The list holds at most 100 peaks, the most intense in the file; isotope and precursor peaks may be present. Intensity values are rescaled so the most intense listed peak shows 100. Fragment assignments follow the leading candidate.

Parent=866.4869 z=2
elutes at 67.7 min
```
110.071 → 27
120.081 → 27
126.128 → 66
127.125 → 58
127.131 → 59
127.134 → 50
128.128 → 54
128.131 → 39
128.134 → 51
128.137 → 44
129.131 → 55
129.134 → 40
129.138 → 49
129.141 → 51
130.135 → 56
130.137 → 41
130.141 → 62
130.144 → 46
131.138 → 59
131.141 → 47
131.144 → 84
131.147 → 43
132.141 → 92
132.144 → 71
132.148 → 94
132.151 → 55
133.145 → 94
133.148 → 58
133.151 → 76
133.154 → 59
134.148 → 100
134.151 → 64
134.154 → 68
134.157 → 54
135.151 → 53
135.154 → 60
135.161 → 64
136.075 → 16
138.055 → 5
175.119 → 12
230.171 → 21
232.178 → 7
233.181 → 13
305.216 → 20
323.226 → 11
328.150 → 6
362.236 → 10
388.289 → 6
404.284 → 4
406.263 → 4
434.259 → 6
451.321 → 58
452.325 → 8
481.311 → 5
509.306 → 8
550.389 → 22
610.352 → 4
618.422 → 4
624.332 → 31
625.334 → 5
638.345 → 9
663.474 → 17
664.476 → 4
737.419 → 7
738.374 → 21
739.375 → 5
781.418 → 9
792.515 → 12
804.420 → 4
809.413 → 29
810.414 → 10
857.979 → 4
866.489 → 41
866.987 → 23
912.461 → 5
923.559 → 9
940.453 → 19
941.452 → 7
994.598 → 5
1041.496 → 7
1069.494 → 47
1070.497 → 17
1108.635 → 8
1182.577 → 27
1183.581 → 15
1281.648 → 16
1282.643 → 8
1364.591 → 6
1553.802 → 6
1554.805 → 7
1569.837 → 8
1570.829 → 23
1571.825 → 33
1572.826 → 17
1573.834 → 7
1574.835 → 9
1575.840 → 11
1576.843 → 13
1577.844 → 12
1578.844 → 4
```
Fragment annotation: y1 +K(+304.21) 451.321 | y2 +V 550.389 | y3 +L 663.474 | y4 +E 792.515 | y5 +M 923.559 | y6 +A 994.598 | y7 +N 1108.635 | b1 +(+304.21)-G 362.236 | b2 +F 509.306 | b3 +D 624.332 | b4 +N 738.374 | b5 +A 809.413 | b6 +M 940.453 | b7 +E 1069.494 | b8 +L 1182.577 | b9 +V 1281.648 | a2 481.311 | a5 781.418 | a6 912.461 | a7 1041.496 | precursor-NH3++ 857.979 | precursor++ 866.489 | immonium F 120.081 | tag ion 305.216 | reporter 126.128 | reporter 127.125 | reporter 127.131 | reporter 127.134 | reporter 128.128 | reporter 128.131 | reporter 128.134 | reporter 128.137 | reporter 129.131 | reporter 129.134 | reporter 129.138 | reporter 129.141 | reporter 130.135 | reporter 130.137 | reporter 130.141 | reporter 130.144 | reporter 131.138 | reporter 131.141 | reporter 131.144 | reporter 131.147 | reporter 132.141 | reporter 132.144 | reporter 132.148 | reporter 132.151 | reporter 133.145 | reporter 133.148 | reporter 133.151 | reporter 133.154 | reporter 134.148 | reporter 134.151 | reporter 134.154 | reporter 134.157 | reporter 135.151 | reporter 135.154 | reporter 135.161 | y1 iso1 452.325 | b3 iso1 625.334 | y3 iso1 664.476 | b4 iso1 739.375 | b5 iso1 810.414 | precursor++ iso1 866.987 | b6 iso1 941.452 | b7 iso1 1070.497 | b8 iso1 1183.581 | b9 iso1 1282.643
Peptide candidates: {"(+304.21)-GFDNAMELVK(+304.21)": "99%"}
Elemental formula: C65[13C]14H128N14[15N]4O22S
Error: +4.0 ppm
Intensity explained: 89%
Bonds covered: 9 of 9
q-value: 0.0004
Protein: FYVE, RhoGEF and PH domain-containing protein 4 (FGD4, Q96M96)
Residues: 305-314
Species: Homo sapiens
Order not fixed by the main ion series: none

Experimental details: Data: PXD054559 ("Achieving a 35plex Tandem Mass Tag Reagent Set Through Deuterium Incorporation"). Sample from Homo sapiens. Conditions of this sample: material: cells. The proteins were cleaved with trypsin. Ions fragmented via HCD.